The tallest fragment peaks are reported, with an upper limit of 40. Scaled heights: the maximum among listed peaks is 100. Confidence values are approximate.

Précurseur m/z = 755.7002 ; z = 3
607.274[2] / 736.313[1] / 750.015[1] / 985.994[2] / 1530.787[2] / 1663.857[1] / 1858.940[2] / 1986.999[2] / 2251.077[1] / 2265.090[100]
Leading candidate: YDQK(lac)EGYLHIGGTTQQAQR (prob. 40%)
Observed mass: 2264.079 Da
Explained peaks: y16 1858.940 | y17 1986.999 | b4 607.274 | b5 736.313 | prec-NH3^3 750.015 | prec 2265.090

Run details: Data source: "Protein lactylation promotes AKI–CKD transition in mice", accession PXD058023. Species: Mus musculus. Experimental condition: material: kidney. Proteolysis was carried out with trypsin. The experiment used timsTOF Pro as its mass spectrometer. Fragment m/z values are singly charged equivalents where a charge could be assigned, and as recorded otherwise.